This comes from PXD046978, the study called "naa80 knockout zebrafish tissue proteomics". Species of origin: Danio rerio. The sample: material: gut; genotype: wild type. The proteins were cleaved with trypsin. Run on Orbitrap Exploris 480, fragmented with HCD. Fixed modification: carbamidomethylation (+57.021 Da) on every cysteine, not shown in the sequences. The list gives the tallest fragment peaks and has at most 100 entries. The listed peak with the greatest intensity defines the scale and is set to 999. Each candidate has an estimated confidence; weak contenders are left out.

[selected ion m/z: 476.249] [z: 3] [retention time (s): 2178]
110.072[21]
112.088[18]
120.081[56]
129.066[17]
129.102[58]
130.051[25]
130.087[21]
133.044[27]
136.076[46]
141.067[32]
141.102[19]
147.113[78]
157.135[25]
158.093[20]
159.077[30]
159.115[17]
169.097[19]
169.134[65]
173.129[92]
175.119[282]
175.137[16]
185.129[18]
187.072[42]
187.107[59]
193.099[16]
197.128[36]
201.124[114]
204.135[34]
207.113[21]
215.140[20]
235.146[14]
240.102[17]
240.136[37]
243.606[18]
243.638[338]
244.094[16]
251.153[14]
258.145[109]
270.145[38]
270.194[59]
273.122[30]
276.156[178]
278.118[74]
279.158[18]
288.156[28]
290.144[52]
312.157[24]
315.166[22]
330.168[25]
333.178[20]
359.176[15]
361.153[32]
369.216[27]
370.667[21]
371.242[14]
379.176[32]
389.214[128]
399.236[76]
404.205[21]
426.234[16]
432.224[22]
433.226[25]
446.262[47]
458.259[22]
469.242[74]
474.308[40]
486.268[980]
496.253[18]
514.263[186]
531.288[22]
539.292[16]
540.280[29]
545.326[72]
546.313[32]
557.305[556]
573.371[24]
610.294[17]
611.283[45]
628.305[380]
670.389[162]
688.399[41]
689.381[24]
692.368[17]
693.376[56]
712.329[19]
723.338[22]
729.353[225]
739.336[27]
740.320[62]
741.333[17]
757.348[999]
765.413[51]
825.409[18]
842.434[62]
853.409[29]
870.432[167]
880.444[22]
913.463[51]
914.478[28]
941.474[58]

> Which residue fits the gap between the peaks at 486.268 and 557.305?
The peaks are 71.037 apart, matching alanine (A) with residue mass 71.037.

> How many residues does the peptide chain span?
Residue count: 12.

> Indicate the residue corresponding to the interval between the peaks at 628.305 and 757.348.
The gap comes to 129.043. The residue that fits is glutamate (E), residue mass 129.043.

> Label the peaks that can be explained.
175.119 -> y1 +R, 290.144 -> y2 +D, 389.214 -> y3 +V, 486.268 -> y4 +P, 243.638 -> y4^2, 557.305 -> y5 +A, 279.158 -> y5^2, 670.389 -> y6 +L, 270.194 -> b2 +RI, 399.236 -> b3 +E, 514.263 -> b4 +D, 628.305 -> b5 +N, 757.348 -> b6 +E, 379.176 -> b6^2, 870.432 -> b7 +L, 941.474 -> b8 +A, 158.093 -> y1-17, 273.122 -> y2-17, 469.242 -> y4-17, 539.292 -> y5-18, 540.280 -> y5-17, 496.253 -> b4-18, 610.294 -> b5-18, 611.283 -> b5-17, 739.336 -> b6-18, 740.320 -> b6-17, 370.667 -> b6-17^2, 853.409 -> b7-17, 371.242 -> a3, 729.353 -> a6, 842.434 -> a7, 141.102 -> internal AP-28, 157.135 -> internal LA-28, 169.097 -> internal AP, 169.134 -> internal PV-28, 185.129 -> internal LA, 197.128 -> internal PV, 244.094 -> internal NE, 312.157 -> internal PVD, 112.088 -> imm(R-17)

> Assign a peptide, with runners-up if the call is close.
RIEDNELAPVDR [99%]

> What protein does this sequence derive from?
Villin-1 (vil1, F1QVU3), residues 406 to 417.